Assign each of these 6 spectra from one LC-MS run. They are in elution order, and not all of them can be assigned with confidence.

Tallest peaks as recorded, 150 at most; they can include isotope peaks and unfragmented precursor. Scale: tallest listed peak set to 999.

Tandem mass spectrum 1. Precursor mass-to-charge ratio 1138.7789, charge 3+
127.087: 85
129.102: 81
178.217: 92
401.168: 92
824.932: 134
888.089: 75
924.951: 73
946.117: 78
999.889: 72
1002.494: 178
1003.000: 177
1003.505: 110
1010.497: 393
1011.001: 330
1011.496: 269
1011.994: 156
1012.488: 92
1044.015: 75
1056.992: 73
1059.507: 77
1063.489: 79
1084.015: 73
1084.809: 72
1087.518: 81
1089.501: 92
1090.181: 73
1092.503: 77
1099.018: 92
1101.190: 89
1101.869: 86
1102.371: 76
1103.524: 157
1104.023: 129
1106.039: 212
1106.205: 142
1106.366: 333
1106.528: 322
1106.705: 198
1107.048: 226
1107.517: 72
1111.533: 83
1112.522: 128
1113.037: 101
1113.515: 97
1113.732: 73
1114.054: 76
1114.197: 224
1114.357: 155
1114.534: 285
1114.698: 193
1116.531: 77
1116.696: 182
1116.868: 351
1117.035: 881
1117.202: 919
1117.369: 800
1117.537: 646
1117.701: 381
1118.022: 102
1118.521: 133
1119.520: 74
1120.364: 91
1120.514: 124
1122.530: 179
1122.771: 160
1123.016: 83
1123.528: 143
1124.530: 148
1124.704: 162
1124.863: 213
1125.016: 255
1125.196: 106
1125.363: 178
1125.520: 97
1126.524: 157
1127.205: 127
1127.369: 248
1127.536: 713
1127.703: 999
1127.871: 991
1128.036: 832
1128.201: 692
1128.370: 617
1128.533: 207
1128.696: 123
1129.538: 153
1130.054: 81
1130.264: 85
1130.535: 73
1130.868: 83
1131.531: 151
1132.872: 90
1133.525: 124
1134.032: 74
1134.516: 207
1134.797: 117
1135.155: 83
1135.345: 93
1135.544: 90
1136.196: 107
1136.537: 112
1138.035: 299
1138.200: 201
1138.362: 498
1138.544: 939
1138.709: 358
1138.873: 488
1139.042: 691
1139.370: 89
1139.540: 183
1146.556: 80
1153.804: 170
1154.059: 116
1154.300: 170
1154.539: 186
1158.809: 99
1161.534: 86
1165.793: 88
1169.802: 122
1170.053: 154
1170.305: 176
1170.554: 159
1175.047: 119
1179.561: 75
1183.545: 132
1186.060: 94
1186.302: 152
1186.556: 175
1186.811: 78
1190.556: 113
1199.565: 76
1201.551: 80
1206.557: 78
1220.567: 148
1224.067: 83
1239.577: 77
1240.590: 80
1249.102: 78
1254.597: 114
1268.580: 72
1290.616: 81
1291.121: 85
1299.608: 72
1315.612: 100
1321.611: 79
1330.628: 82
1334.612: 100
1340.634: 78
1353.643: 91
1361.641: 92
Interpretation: no peptide assigned
Neutral mass: 3413.315 Da

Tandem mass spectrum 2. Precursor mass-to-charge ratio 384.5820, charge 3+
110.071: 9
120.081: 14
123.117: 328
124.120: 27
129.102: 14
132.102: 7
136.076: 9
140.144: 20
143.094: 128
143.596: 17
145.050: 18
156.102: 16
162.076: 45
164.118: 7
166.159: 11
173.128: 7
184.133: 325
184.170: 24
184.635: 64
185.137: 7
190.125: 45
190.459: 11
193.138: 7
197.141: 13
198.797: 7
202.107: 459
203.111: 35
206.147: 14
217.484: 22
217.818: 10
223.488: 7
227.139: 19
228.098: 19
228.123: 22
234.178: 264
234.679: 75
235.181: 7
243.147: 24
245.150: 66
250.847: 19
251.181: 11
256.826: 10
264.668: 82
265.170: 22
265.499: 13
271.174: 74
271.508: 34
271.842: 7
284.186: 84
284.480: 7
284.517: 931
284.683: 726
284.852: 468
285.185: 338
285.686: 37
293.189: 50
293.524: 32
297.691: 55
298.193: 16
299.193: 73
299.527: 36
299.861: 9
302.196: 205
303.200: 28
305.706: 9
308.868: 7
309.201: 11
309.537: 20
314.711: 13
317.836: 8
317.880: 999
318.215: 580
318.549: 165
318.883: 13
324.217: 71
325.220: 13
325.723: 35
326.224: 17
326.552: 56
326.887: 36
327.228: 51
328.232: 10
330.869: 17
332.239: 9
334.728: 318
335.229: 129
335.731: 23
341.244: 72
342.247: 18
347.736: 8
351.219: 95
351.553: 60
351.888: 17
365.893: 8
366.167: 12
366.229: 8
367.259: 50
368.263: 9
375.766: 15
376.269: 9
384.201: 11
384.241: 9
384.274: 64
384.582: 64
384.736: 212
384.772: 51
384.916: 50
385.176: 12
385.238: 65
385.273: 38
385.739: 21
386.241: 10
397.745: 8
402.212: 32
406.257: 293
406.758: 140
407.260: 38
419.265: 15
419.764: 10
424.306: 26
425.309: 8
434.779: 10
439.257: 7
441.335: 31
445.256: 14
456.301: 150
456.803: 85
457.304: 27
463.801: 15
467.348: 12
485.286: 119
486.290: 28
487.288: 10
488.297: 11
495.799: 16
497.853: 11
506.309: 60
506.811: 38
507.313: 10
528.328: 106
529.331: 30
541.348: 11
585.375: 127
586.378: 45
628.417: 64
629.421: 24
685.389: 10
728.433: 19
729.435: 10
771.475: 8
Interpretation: not identified
Neutral mass: 1150.724 Da

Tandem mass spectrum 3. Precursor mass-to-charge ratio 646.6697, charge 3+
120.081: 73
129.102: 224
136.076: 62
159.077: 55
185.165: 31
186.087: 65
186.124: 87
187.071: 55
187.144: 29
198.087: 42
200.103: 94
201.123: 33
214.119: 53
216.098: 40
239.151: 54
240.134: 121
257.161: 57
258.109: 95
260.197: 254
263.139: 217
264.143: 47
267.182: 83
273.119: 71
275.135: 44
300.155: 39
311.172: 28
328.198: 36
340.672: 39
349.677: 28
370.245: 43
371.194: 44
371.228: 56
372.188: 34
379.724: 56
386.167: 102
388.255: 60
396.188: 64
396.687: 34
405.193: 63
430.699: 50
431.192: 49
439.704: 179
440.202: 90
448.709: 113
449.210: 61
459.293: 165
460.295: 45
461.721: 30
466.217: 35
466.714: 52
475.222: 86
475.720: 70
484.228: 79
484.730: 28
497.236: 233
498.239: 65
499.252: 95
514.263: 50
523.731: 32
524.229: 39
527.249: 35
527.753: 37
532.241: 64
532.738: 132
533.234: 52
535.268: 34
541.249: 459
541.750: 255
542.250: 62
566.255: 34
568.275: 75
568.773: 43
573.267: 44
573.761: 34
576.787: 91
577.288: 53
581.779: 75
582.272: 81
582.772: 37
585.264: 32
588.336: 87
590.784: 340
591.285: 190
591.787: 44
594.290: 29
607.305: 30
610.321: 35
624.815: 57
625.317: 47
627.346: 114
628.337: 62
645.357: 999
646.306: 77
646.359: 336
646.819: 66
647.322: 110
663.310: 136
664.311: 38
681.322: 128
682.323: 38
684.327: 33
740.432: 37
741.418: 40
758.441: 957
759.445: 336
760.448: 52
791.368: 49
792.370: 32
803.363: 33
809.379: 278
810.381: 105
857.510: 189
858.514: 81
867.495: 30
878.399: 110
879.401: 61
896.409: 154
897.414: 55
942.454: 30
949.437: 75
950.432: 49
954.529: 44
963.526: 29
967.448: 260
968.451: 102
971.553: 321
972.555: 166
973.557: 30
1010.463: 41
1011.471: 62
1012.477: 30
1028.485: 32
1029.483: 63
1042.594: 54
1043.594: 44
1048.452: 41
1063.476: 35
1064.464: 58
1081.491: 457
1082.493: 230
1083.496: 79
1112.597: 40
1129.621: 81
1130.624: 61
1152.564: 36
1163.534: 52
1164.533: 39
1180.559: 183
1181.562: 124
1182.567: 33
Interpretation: not identified
Neutral mass: 1936.987 Da

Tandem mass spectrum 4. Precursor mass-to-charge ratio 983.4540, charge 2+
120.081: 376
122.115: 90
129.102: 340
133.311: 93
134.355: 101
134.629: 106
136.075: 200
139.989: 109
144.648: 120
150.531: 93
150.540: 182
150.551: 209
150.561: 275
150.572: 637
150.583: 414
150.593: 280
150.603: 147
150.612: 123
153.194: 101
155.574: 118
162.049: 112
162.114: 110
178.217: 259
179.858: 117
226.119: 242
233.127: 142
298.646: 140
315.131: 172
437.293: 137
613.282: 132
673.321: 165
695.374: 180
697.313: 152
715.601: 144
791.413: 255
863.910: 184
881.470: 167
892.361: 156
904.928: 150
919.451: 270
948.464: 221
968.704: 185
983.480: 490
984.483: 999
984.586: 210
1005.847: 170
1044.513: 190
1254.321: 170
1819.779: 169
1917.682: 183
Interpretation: unknown
Neutral mass: 1964.893 Da

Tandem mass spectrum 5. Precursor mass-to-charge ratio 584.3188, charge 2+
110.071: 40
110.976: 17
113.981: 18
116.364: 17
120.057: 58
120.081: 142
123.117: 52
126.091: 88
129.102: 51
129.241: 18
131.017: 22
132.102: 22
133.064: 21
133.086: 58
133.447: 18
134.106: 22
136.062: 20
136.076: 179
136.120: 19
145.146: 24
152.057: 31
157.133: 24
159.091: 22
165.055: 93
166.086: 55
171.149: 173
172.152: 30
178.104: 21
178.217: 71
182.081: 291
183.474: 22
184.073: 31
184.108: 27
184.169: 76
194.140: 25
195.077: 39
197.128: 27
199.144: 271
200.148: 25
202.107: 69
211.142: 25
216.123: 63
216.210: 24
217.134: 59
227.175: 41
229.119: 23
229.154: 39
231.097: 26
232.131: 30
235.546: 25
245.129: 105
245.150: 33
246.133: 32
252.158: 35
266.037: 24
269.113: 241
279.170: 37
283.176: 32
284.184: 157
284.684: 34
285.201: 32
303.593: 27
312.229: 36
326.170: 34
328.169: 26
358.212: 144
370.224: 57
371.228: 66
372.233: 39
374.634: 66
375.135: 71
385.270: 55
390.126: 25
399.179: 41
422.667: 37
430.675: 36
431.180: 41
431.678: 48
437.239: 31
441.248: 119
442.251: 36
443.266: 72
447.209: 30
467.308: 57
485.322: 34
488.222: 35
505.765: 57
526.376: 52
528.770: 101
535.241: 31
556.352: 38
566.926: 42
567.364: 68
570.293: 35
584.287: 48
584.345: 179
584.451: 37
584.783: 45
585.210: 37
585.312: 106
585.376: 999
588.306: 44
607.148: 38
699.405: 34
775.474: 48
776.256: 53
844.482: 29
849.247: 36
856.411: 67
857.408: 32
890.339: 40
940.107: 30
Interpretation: VVIPFLTESY (confidence 0.80)
Neutral mass: 1166.623 Da
Peaks accounted for:
182.081	y1
199.144	b2
269.113	y2
136.076	immonium Y
171.149	a2
358.212	int(IPF)
120.081	immonium F
856.411	y7
588.306	int(PFLTE)
556.352	b5
312.229	b3
857.408	y7 iso1
172.152	a2 iso1
200.148	b2 iso1

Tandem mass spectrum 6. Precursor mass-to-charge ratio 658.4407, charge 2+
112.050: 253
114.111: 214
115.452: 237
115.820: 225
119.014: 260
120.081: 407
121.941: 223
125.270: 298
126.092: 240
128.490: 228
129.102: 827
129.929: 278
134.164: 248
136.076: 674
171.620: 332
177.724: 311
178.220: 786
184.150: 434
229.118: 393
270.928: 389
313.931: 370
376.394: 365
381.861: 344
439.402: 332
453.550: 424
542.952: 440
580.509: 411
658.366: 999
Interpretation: none found
Neutral mass: 1314.867 Da

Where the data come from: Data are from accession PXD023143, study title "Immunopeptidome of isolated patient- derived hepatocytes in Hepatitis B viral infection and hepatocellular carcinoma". The sample is from Homo sapiens. Sample details: extract: HLA-I bound peptides (immunoprecipitation). Enzyme field: none; sample not digested. Recorded with HCD fragmentation (instrument: Orbitrap Fusion Lumos).